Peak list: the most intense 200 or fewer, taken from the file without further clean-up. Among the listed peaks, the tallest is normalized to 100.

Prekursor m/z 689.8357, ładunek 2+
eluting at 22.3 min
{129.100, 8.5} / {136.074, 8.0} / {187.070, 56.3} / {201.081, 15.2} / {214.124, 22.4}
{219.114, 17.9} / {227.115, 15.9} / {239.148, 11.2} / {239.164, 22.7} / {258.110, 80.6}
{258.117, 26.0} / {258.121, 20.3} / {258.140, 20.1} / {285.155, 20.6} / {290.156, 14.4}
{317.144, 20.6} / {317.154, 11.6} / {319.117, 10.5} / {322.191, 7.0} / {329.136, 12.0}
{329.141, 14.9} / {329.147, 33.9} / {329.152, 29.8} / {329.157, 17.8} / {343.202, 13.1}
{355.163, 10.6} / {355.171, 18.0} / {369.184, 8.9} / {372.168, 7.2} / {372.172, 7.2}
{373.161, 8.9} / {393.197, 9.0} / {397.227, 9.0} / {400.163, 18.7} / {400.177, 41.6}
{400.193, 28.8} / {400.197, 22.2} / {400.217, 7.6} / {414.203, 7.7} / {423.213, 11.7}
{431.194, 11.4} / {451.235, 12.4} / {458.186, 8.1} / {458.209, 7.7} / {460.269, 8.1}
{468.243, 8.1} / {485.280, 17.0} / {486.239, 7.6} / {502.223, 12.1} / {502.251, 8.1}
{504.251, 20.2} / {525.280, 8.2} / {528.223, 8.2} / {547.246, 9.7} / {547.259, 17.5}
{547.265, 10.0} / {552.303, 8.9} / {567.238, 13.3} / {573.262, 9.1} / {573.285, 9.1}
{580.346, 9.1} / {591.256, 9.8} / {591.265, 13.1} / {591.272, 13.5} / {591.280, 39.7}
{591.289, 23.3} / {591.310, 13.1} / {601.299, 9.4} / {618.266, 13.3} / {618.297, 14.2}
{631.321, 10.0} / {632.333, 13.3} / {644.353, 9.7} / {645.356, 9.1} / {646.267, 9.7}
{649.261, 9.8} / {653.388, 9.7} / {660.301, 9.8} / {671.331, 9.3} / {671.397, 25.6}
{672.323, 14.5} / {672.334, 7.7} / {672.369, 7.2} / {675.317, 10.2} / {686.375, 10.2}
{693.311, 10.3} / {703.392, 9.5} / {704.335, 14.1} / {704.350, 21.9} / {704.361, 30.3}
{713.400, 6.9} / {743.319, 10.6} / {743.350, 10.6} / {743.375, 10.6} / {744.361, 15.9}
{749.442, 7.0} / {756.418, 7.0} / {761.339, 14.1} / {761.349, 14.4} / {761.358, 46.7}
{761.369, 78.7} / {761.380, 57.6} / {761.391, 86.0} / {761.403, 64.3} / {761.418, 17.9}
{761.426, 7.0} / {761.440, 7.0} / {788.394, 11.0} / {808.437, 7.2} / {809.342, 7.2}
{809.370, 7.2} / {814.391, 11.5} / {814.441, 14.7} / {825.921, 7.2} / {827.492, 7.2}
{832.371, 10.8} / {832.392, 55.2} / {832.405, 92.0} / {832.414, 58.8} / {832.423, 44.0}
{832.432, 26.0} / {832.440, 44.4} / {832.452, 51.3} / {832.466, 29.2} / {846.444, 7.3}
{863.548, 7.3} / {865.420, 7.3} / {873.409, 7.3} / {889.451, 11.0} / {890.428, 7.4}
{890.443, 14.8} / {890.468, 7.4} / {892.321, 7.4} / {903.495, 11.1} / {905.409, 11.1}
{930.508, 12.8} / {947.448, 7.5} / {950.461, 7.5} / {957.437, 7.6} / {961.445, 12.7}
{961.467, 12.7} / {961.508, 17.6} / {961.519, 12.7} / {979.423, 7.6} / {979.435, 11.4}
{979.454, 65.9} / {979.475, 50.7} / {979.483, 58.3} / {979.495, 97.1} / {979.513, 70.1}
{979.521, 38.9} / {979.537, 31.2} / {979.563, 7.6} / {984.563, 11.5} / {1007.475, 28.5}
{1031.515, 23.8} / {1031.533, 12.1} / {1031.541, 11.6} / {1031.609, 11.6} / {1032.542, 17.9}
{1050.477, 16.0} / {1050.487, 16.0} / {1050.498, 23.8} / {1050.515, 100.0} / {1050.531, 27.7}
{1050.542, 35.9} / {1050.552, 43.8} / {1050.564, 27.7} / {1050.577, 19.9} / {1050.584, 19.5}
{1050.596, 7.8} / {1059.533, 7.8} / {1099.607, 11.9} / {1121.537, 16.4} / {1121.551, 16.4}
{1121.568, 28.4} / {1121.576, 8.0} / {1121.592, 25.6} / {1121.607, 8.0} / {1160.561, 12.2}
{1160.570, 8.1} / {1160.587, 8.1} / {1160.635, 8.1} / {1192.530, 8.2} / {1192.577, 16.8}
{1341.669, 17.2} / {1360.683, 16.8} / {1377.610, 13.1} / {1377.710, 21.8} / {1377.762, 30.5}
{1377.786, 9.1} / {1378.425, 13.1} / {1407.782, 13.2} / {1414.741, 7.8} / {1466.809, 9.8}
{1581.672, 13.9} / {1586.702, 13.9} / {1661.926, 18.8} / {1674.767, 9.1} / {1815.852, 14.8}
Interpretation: DAAAAFAGLSREEA
Conf.: 99%
Monoisotopic mass: 1377.6525 Da | Precursor error: +3.2 ppm | Bond coverage: 12 of 13 | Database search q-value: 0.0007 | Stretches of unproven order: E13-A14
Peak assignments: 504.251: y4; 591.272: y5; 704.361: y6; 761.380: y7; 832.414: y8; 979.483: y9; 1050.515: y10; 1121.551: y11; 1192.577: y12; 632.333: y13²⁺; 187.070: b2; 258.110: b3; 329.147: b4; 400.177: b5; 547.259: b6; 618.297: b7; 675.317: b8; 788.394: b9; 1031.515: b11; 1160.570: b12; 201.081: y2-H2O; 486.239: y4-H2O; 573.262: y5-H2O; 743.375: y7-H2O; 744.361: y7-NH3; 814.391: y8-H2O; 961.467: y9-H2O; 1032.542: y10-H2O; 258.140: internal GLS; 285.155: internal AAAA; 502.223: internal SREE

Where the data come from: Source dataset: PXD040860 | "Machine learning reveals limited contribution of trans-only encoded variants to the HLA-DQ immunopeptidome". The sample was taken from Homo sapiens. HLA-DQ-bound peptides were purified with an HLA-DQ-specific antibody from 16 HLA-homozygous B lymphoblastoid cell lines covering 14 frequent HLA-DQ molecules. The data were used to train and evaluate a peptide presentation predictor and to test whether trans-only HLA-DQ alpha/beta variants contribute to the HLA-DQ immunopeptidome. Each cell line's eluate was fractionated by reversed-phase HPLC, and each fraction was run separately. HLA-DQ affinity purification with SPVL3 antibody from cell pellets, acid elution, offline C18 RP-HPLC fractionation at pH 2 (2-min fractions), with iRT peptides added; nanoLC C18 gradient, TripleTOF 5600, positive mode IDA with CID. Sample conditions: run type: fraction series; strain: IHW09075; material: HLA-homozygous B lymphoblastoid cells; medium: RPMI with 15% fetal bovine serum and sodium pyruvate; extract: HLA-DQ-bound peptides (SPVL3 antibody affinity eluate); fraction: RP-HPLC fraction 21. Protease treatment was omitted before the peptides were measured. MS/MS acquired on TripleTOF 5600.